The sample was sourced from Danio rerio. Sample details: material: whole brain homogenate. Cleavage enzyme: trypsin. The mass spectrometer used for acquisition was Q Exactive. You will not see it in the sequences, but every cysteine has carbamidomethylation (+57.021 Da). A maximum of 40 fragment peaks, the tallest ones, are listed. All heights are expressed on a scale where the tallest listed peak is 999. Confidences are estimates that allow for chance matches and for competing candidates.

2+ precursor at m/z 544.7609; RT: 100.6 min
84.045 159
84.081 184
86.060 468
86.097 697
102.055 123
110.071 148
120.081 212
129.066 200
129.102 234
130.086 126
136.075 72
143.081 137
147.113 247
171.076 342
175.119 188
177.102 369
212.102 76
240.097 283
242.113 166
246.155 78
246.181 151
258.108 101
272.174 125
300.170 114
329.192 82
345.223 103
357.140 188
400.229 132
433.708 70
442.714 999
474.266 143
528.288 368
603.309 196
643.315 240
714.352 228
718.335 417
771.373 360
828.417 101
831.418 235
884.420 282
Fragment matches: 84.05 imm(E-H2O), 86.10 imm(L/I), 102.06 a1, 175.12 y1, 240.10 b2-H2O, 246.16 y2, 258.11 b2, 345.22 y3, 474.27 y4, 603.31 y5, 718.34 y6, 831.42 y7
Peptide: EQIDEEVAR (90%)
Modifications: none
Formula: C44H73N13O19
Monoisotopic mass: 1087.5146 Da
Bond coverage: 7 of 8
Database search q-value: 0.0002
From protein: Histidine--tRNA ligase (hars, E9QI36)
Protein positions: 29-37
Precursor neutral mass: 1087.507 Da
Residues whose order the peaks leave open: E1-Q2